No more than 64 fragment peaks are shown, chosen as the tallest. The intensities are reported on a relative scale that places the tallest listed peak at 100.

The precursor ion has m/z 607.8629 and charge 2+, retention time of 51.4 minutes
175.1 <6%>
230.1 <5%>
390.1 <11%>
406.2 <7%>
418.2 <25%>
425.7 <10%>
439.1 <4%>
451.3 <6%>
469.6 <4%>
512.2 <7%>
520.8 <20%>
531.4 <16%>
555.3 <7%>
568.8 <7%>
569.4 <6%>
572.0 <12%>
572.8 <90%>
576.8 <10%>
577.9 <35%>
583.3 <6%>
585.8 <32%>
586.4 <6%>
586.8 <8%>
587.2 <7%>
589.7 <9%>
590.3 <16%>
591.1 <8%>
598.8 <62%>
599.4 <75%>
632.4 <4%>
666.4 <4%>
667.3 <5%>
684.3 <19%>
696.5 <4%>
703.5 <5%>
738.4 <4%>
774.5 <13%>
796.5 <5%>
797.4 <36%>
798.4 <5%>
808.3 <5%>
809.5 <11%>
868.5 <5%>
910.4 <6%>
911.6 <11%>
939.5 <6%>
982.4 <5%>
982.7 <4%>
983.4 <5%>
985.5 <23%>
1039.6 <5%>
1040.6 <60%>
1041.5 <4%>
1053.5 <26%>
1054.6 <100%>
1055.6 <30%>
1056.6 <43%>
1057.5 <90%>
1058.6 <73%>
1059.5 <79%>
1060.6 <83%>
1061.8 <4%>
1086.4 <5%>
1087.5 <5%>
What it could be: {"[TMTpro]-LLTAAHER": 0.99}
Explained intensity: 24%
Bond coverage: 7 of 7
Source protein: Alpha-glucosidase/glycosyl hydrolase (KY5_0699, A0A291Q2K4)
Residues: 88-95
Taxon: Streptomyces formicae
Precursor neutral mass: 1213.711 Da
Residues the ladder does not order: none
Peak assignments: 175.1: y1, 512.2: y4, 583.3: y5, 684.3: y6, 797.4: y7, 418.2: b1, 531.4: b2, 632.4: b3, 703.5: b4, 774.5: b5, 911.6: b6, 1040.6: b7, 520.8: b7(2+), 666.4: y6-H2O, 667.3: y6-NH3, 390.1: y7-H2O(2+) or a1, 598.8: parent-H2O(2+), 798.4: y7 M+1, 1041.5: b7 M+1

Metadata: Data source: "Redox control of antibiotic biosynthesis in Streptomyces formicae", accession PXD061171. Material from Streptomyces formicae was analysed. The sample: material: whole-cell biomass; medium: SFM agar; time: 5 days growth. Enzymatic digestion was performed using trypsin. Acquisition details: instrument Orbitrap Eclipse, fragmentation CID. Fragment tolerance: 0.5 m/z.